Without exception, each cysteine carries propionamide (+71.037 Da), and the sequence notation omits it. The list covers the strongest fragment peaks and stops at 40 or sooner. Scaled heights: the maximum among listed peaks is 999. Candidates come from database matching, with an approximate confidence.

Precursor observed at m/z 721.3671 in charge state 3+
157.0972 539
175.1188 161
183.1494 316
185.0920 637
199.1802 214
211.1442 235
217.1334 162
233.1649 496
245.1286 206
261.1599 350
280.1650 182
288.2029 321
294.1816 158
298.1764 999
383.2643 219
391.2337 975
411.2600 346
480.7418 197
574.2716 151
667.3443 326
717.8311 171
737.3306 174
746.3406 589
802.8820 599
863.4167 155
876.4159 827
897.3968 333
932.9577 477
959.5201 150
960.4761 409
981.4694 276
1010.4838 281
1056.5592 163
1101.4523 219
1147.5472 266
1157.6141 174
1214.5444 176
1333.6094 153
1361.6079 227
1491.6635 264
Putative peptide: SPIIFIGTGEHIDDFEPFK [99%]
Chemical formula: C102H148N22O30
Calculated monoisotopic mass: 2161.0732 Da
Error: +2.9 ppm
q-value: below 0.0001
Protein: Signal recognition particle subunit SRP54 (SRP54, Q2T9U1)
Observed mass: 2161.079 Da
Peak labels:
  298.1764 b3
  391.2337 y3
  876.4159 y15(2+)
  185.0920 b2
  802.8820 y14(2+)
  746.3406 y13(2+)
  157.0972 a2
  233.1649 internal IF-28
  932.9577 y16(2+)
  261.1599 internal IF
  411.2600 b4
  897.3968 y7
  667.3443 y5
  183.1494 internal PI-28
  1010.4838 y8
  1147.5472 y9
  1491.6635 y13
  211.1442 internal PI
  383.2643 a4
  245.1286 internal PF
  280.1650 b3-18
  737.3306 y13-18(2+)
  717.8311 y12(2+)
  217.1334 internal PF-28
  294.1816 y2
  1333.6094 y11
  574.2716 y9(2+)

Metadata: Derived from Bos taurus. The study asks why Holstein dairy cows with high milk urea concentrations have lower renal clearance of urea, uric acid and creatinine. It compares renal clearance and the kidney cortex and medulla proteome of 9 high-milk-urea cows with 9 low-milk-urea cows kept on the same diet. Conditions of this sample: strain: German Holstein; material: kidney cortex and medulla; medium: total mixed ration, 15% crude protein. The digestion used trypsin. The measurements were made on Q Exactive HF.